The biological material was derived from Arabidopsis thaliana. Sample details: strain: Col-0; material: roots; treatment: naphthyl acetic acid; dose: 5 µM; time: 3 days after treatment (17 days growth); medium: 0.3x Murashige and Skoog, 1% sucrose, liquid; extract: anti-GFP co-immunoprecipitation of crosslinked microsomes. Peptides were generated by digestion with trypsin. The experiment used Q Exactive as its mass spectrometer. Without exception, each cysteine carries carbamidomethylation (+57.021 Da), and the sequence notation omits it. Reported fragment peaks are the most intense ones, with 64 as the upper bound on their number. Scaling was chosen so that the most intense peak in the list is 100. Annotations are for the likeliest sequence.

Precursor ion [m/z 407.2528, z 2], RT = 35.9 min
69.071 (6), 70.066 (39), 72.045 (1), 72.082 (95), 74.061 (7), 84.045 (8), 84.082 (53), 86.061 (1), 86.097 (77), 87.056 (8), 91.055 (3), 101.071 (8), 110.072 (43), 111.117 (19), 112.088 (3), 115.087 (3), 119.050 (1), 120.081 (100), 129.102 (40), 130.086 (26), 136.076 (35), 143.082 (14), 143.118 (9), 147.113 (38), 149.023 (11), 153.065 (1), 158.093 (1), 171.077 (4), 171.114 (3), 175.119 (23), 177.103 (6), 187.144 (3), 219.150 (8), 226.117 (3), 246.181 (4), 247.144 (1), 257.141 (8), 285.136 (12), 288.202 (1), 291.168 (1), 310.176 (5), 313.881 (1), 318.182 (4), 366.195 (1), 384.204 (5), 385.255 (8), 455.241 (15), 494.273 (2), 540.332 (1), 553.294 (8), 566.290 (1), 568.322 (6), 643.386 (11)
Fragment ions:
imm F	120.081
imm V	72.082
imm L/I	86.097
imm K-NH3	84.082
imm H	110.072
y(1)-H2O	129.102
y(1)	147.113
y(1)-NH3	130.086
b(4)	455.241
b(2)	285.136
internal VA-CO	143.118
a(2)	257.141
internal FV-CO	219.150
b(5)	568.322
b(3)	384.204
y(2)	246.181
internal FVA	318.182
internal VA	171.114
internal FV	247.144
b(3)-H2O	366.195
a(5)	540.332
Rank 1: HFVALVK
Conf.: very strong
Elemental formula: C40H64N10O8
Calculated mass: 812.4909 Da
Error: +0.2 ppm
Bond coverage: 5 of 6
Neutral mass: 812.491 Da